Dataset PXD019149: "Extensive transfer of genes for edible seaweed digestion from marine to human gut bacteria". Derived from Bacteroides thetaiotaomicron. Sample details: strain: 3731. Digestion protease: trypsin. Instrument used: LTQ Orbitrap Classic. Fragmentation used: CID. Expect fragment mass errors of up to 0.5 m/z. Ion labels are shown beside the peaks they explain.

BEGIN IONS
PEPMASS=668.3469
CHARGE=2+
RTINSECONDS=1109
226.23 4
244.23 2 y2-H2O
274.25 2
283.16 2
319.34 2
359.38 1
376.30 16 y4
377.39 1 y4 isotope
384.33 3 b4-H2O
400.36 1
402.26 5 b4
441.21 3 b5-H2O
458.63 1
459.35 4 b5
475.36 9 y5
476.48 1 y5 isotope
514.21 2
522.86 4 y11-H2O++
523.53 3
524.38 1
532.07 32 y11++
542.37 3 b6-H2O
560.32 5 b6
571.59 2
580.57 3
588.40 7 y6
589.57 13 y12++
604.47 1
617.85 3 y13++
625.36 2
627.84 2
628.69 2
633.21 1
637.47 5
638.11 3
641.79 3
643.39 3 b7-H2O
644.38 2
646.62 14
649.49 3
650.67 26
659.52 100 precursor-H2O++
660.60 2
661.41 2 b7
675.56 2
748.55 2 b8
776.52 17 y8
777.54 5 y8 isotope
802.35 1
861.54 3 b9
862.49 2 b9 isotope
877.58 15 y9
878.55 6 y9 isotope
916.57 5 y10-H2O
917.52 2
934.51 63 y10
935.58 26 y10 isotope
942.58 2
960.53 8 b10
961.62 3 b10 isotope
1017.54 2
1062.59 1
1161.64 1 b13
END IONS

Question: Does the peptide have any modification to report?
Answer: No modification to report.

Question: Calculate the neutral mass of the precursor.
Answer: 1334.679 Da = 2 × (m/z − 1.00728).

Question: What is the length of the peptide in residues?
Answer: 14 residues long.

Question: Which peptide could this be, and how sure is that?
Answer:
1. TGDKGTTSLVGGSR 0.99

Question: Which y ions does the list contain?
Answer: y4, y5, y6, y8, y9, y10, y11, y12 and y13.

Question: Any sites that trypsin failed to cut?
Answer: 1 (after K4).

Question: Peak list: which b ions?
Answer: b4, b5, b6, b7, b8, b9, b10 and b13.